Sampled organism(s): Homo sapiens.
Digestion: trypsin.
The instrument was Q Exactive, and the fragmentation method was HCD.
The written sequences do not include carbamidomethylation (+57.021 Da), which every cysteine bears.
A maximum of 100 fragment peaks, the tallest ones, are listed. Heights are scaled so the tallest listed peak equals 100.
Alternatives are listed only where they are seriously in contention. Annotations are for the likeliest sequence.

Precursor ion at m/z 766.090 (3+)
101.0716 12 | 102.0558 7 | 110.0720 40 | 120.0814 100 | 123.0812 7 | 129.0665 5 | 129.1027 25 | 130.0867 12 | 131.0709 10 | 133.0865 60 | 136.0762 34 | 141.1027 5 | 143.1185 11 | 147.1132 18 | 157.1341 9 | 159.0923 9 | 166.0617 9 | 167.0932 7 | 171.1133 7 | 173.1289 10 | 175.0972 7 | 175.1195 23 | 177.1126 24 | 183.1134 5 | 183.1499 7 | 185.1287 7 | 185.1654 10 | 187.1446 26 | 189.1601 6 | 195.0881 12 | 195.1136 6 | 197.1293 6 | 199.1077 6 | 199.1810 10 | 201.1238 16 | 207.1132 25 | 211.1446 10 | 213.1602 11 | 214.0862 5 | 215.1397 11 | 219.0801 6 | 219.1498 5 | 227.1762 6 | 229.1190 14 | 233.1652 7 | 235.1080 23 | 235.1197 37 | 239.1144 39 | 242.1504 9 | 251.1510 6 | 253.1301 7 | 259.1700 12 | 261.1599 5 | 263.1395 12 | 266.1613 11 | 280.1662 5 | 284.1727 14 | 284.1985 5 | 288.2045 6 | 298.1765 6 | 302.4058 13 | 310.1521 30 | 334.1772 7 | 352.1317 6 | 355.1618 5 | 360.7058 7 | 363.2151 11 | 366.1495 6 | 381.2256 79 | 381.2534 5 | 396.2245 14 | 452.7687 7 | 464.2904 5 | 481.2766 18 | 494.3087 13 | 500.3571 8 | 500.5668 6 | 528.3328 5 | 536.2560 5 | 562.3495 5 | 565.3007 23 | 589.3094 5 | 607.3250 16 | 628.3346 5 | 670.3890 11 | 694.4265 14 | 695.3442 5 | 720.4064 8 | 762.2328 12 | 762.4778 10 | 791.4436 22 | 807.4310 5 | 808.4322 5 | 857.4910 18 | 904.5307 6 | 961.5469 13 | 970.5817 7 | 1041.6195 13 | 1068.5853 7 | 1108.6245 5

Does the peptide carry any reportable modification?
Yes. Modification list: oxidation on M12.

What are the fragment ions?
120.0814: F immonium; 381.2256: y3; 110.0720: H immonium; 239.1144: b2; 235.1197: int. PH; 136.0762: Y immonium; 310.1521: b3; 129.1027: y1-H2O; 791.4436: b8; 481.2766: b10++; 857.4910: y7; 147.1132: y1; 607.3250: b6; 201.1238: int. TV; 396.2245: b8++; 694.4265: y6; 284.1727: y2; 1041.6195: y9; 961.5469: b10; 494.3087: y4; 130.0867: y1-NH3; 363.2151: y3-H2O; 266.1613: y2-H2O; 213.1602: int. VL; 143.1185: int. LG-CO; 199.1810: int. LL-CO; 173.1289: int. TV-CO; 185.1654: int. VL-CO; 211.1446: int. LP; 157.1341: int. LA-CO; 242.1504: int. ALG; 720.4064: b7; 185.1287: int. LA; 360.7058: b7++; 452.7687: b9++; 171.1133: int. LG; 970.5817: y8; 183.1499: int. LP-CO; 298.1765: int. PTV; 219.0801: int. M(+15.99)A; 366.1495: int. FM(+15.99)A; 904.5307: b9; 199.1077: int. PT; 227.1762: int. LL; 352.1317: int. GFM(+15.99); 284.1985: int. VLA; 628.3346: b12++; 589.3094: b6-H2O; 183.1134: int. TV-H2O; 1108.6245: b11; 280.1662: int. PTV-H2O

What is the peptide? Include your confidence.
- THAPTVLALGFM(+15.99)ALYSLLPHK, 0.99

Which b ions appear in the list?
b2, b3, b6, b7, b8, b9, b10, b11 and b12.

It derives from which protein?
Dol-P-Man:Man(7)GlcNAc(2)-PP-Dol alpha-1,6-mannosyltransferase (ALG12, Q9BV10), residues 288 to 308.

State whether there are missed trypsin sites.
None were missed.